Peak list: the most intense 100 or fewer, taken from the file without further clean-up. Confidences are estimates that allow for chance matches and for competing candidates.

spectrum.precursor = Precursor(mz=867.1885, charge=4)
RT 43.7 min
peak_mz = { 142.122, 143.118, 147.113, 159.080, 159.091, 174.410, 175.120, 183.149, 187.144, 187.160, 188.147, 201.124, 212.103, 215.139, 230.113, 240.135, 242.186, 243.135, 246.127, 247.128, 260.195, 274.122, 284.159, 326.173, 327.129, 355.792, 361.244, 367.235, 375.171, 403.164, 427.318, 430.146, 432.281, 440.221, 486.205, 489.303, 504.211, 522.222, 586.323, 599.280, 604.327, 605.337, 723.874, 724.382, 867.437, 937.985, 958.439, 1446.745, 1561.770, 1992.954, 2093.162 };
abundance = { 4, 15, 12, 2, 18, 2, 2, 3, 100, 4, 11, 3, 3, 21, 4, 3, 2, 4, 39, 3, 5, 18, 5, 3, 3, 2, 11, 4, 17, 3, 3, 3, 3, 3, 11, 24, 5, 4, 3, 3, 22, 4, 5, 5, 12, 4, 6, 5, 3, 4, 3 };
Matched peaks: 147.113 is y1 +K; 260.195 is y2 +L; 361.244 is y3 +T; 432.281 is y4 +A; 489.303 is y5 +G; 604.327 is y6 +N(deam); 1446.745 is y13; 723.874 is y13^2+; 1561.770 is y14 +D; 937.985 is y17^2+ +TVI; 215.139 is b2 +TI; 375.171 is b3 +C(cam); 242.186 is y2-18; 586.323 is y6-18; 599.280 is b5-18; 187.144 is a2; 201.124 is internal TV; 212.103 is internal QT-18; 230.113 is internal QT; 243.135 is internal IE; 246.127 is internal IC(cam)-28; 274.122 is internal IC(cam); 403.164 is internal C(cam)IE; 504.211 is internal C(cam)IET; 159.091 is imm. W; 188.147 is a2 13C; 247.128 is internal IC(cam)-28 13C; 724.382 is y13^2+ 13C
Best candidate: TIC(cam)IETIKGTC(cam)WQTVIDGRC(cam)EININ(deam)GATLK (highly likely)
Chemical formula: C147H245N41O49S3 | Calculated mass: 3464.7102 Da | Error: +4.2 ppm | Intensity explained: 77% | From protein: Fibrillin-1 (FBN1, P35555) | Organism: Homo sapiens | Precursor neutral mass: 3464.725 Da | Residues whose order the peaks leave open: T1-I2, I4-Q13, T14-I16, G18-I24

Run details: The sample is from Homo sapiens. Sample details: clinical group: healthy. Protease for the digest: trypsin. The mass spectrometer used was Q Exactive, with HCD as the fragmentation method.